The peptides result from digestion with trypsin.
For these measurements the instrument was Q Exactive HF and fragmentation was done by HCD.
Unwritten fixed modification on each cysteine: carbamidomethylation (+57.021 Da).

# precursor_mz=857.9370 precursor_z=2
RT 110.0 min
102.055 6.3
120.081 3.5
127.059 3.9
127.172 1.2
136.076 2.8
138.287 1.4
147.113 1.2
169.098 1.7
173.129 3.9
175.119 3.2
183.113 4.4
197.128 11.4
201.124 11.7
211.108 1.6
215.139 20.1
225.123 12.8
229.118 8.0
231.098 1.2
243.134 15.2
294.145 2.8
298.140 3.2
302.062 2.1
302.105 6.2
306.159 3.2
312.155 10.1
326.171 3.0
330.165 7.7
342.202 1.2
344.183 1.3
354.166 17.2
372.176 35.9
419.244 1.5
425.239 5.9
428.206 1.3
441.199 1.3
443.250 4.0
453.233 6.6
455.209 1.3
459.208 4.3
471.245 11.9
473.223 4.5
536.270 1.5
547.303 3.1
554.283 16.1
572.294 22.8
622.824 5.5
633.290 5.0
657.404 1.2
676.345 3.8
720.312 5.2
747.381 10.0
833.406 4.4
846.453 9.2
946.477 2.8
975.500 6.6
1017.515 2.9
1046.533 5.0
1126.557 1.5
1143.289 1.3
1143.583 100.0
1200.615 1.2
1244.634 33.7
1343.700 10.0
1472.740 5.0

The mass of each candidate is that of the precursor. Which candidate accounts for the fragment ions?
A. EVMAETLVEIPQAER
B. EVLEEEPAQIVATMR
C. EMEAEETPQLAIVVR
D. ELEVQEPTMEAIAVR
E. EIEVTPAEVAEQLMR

EIEVTPAEVAEQLMR, labeled E. Matching the b and y ions to the spectrum gives 2 for A, 7 for B, 1 for C, 8 for D and 18 for E.

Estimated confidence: 0.99
Peak annotations: y10 (1143.58), b3 (372.18), y11 (1244.63), b5 (572.29), a2 (215.14), b3-H2O (354.17), b5-H2O (554.28), b2 (243.13), b2-H2O (225.12), b4 (471.25), int(VT) (201.12), int(EVT-H2O) (312.16), y12 (1343.70), y6 (747.38), y7 (846.45), int(EV) (229.12), int(EVT) (330.17), b4-H2O (453.23), y8 (975.50), a1 (102.06), y11++ (622.82), y9 (1046.53), y13 (1472.74), int(VT-H2O) (183.11), a4 (443.25), int(VT-CO) (173.13), y5 (676.35), int(PAE) (298.14), y1 (175.12), y2 (306.16), y4 (547.30), int(PA) (169.10), int(EV-H2O) (211.11), y3 (419.24), y10-NH3 (1126.56), a3 (344.18), int(IEV) (342.20)